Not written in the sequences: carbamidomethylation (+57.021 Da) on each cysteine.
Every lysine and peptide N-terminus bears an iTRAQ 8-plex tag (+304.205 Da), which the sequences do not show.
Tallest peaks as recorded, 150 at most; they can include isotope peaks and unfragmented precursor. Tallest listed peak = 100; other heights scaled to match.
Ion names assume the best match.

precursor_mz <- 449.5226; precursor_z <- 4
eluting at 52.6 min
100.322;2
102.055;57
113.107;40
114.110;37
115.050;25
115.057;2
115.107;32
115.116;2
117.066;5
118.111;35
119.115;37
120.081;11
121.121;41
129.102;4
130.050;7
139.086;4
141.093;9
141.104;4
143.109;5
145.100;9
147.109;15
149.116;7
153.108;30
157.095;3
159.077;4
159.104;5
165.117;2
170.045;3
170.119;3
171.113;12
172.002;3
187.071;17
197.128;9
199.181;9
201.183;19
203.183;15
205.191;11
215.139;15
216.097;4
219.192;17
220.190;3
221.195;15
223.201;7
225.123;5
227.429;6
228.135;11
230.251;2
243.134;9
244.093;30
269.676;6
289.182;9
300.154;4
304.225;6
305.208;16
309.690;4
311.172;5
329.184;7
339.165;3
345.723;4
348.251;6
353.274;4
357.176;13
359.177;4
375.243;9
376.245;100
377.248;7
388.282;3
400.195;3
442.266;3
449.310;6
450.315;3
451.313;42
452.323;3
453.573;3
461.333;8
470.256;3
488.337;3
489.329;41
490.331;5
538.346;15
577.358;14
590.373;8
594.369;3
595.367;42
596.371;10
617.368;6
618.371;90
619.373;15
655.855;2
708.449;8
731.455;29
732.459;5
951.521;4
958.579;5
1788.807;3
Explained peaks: 102.055 [imm E]; 113.107 [reporter ion]; 114.110 [reporter ion]; 115.050 [int(GG)]; 115.107 [reporter ion]; 115.116 [reporter ion]; 118.111 [reporter ion]; 119.115 [reporter ion]; 121.121 [reporter ion]; 187.071 [int(GE)]; 269.676 [y2²⁺]; 289.182 [y3-H2O²⁺]; 300.154 [int(GEL)]; 305.208 [tag ion]; 345.723 [y4-H2O²⁺]; 348.251 [a1]; 357.176 [int(LGGE)]; 376.245 [b1]; 377.248 [b1 13C]; 451.313 [y1]; 461.333 [a2]; 489.329 [b2]; 490.331 [b2 13C]; 538.346 [y2]; 577.358 [y3-H2O]; 590.373 [a3]; 595.367 [y3]; 596.371 [y3 13C]; 618.371 [b3]; 619.373 [b3 13C]; 708.449 [y4]; 731.455 [b4]; 732.459 [b4 13C]; 958.579 [b7]
Best match: AIEILGGELGSK
Confidence in the match: confident
Mods: only the fixed ones
Monoisotopic mass: 1794.0712 Da
Matched intensity: 66%
Precursor neutral mass: 1794.061 Da

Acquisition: Material from Capra hircus was analysed. Conditions of this sample: strain: Anhui white goat; material: ovary; itraq mix: prepubertal and pubertal ovaries. Peptides were generated by digestion with trypsin. Mass spectrometer: Q Exactive HF.